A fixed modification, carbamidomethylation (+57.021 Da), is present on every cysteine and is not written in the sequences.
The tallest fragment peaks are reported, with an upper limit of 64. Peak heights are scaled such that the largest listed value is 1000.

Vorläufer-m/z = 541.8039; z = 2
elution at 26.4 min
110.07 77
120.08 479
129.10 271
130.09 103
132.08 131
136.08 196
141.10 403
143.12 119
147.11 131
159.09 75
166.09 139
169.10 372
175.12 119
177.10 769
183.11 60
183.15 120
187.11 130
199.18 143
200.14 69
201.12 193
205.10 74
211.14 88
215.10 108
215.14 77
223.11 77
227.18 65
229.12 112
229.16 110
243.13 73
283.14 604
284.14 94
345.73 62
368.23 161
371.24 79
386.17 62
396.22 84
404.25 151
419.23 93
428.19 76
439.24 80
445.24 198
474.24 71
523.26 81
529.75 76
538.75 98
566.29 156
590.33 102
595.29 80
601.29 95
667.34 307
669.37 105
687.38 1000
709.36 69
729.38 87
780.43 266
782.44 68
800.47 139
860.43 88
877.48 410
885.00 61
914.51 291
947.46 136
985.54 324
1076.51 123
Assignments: 129.10: y1-H2O; 130.09: y1-NH3; 141.10: a2; 147.11: y1; 159.09: imm W; 169.10: b2; 283.14: b3; 368.23: a4; 396.22: b4; 404.25: y4; 428.19: int PWGS; 590.33: y5; 669.37: y6-H2O; 687.38: y6; 800.47: y7; 914.51: y8; 985.54: y9
Likeliest peptide: PANLPWGSLK (0.99)
Calculated monoisotopic mass: 1081.5920 Da | Precursor mass error: +1.1 ppm | Share of listed intensity explained: 40% | Taxon: Saccharomyces cerevisiae | Neutral mass: 1081.593 Da | Termini: one end was not made by the enzyme

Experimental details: The sample comes from Saccharomyces cerevisiae. Experimental condition: material: affinity-purified protein complexes from cell lysate; medium: YPD rich medium; time: grown to OD600 1.0; extract: anti-FLAG or IgG bead affinity purification, on-bead trypsin digest. Enzyme used for proteolysis: trypsin. The peptide ions were fragmented by HCD; the mass spectrometer was Q Exactive HF.